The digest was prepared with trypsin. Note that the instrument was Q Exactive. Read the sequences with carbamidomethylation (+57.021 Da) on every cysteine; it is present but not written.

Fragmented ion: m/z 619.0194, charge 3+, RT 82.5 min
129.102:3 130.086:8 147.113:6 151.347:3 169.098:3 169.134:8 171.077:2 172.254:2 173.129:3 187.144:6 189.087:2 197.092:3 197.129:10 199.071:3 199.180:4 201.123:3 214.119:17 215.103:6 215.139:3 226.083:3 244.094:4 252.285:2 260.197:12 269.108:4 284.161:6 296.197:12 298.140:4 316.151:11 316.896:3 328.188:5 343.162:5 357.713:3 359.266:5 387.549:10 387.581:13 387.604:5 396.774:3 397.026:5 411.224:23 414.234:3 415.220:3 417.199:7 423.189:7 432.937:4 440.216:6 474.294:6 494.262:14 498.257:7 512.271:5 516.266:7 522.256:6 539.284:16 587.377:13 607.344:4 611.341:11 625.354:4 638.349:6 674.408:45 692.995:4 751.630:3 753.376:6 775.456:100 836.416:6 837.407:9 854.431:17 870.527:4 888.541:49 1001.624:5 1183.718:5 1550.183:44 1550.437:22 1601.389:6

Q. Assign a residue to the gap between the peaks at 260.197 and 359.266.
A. Gap of 99.069 observed, consistent with residue mass 99.068 for valine (V).

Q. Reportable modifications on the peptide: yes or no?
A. No, none to report.

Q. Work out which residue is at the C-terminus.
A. Lysine (K)

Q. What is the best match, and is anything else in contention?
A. VNEPVVDTLLTSLDVIK
Confidence in the match: 99%

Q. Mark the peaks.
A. 147.113 (y(1)), 260.197 (y(2)), 359.266 (y(3)), 474.294 (y(4)), 587.377 (y(5)), 674.408 (y(6)), 775.456 (y(7)), 888.541 (y(8)), 1001.624 (y(9)), 214.119 (b(2)), 343.162 (b(3)), 440.216 (b(4)), 539.284 (b(5)), 638.349 (b(6)), 753.376 (b(7)), 854.431 (b(8)), 129.102 (y(1)-H2O), 130.086 (y(1)-NH3), 870.527 (y(8)-H2O), 197.092 (b(2)-NH3), 423.189 (b(4)-NH3), 522.256 (b(5)-NH3), 836.416 (b(8)-H2O), 837.407 (b(8)-NH3), 169.134 (PV-CO internal), 171.077 (TS-H2O internal), 173.129 (SL-CO internal), 187.144 (TL-CO internal), 189.087 (TS internal), 197.129 (PV internal), 201.123 (SL internal), 215.103 (VD internal), 215.139 (TL internal), 226.083 (NE-H2O internal), 244.094 (NE internal), 296.197 (PVV internal), 298.140 (VDT-H2O internal), 316.151 (VDT internal), 328.188 (LDV internal), 411.224 (PVVD internal), 415.220 (VVDT internal), 417.199 (TSLD internal), 512.271 (PVVDT internal), 625.354 (PVVDTL internal)

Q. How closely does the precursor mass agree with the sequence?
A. With a calculated m/z of 619.0189, the error comes to +0.7 ppm.

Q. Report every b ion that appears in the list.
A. b2, b3, b4, b5, b6, b7 and b8.